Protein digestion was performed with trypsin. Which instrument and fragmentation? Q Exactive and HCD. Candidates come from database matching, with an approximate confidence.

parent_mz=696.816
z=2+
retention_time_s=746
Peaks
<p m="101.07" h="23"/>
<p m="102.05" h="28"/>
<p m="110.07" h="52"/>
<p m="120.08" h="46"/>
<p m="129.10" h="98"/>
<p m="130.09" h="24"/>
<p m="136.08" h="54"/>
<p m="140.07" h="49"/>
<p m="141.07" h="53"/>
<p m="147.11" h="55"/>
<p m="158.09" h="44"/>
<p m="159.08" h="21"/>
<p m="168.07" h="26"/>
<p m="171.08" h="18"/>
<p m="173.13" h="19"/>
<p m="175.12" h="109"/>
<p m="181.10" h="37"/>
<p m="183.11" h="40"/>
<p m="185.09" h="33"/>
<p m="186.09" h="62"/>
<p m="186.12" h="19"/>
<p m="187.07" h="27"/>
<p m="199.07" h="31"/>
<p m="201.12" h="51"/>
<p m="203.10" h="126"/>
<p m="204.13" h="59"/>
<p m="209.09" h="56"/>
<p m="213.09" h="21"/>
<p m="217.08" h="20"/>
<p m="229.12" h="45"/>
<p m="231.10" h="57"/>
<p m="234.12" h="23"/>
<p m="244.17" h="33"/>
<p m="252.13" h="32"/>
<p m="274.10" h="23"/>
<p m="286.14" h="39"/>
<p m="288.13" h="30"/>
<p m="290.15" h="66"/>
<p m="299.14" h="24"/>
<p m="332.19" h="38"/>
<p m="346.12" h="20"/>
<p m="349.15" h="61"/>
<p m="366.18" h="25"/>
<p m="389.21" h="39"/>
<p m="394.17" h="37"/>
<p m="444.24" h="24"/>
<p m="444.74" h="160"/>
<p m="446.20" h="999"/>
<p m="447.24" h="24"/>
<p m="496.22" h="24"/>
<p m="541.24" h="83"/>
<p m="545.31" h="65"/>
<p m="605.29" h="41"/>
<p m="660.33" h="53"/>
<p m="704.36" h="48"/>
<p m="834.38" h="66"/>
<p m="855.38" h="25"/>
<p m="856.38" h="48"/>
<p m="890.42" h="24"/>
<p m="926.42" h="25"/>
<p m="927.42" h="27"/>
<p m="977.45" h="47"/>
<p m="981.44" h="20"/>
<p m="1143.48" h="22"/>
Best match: EPANFC[Propionamide]DVGGGAGK (prob. 90%)
Modified residues: propionamide on C6 | Formula: C58H89N17O21S | Neutral mass: 1391.617 Da | Order not shown by the fragments: E1-N4, V8-G9, G11-A12
Peak labels: 102.05 = a1+, 120.08 = immonium F, 129.10 = y1-H2O+, 130.09 = y1-NH3+, 147.11 = y1+, 186.12 = y2-H2O+, 204.13 = y2+, 209.09 = b2-H2O+, 332.19 = y4+, 389.21 = y5+, 394.17 = b4-H2O+, 541.24 = b5-H2O+, 545.31 = y7+, 660.33 = y8+, 834.38 = y9+, 981.44 = y10+